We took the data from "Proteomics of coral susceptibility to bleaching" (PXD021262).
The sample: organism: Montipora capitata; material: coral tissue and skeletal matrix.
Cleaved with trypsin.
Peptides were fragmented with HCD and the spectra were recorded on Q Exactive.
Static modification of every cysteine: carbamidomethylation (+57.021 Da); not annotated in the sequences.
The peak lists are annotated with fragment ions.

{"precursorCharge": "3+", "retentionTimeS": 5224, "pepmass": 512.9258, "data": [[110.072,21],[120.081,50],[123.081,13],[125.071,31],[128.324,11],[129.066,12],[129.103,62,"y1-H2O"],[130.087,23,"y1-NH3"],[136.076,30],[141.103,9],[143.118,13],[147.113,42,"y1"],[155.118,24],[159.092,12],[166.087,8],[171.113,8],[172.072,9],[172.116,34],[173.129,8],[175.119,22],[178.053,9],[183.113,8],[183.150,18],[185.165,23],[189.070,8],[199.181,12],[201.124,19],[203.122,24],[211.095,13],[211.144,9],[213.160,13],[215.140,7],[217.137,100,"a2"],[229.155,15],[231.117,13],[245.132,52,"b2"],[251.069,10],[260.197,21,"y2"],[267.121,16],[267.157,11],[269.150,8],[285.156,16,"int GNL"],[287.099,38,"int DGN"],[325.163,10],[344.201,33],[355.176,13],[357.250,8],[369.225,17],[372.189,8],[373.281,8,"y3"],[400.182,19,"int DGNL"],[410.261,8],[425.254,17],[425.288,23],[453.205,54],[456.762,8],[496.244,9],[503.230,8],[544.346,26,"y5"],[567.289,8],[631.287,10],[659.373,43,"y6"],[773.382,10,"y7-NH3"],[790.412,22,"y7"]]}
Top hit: MIDMGAKMDGNLLK - 90%
Mods: none
Mass error: +3.0 ppm
Matched intensity: 38%
Bond coverage: 7 of 13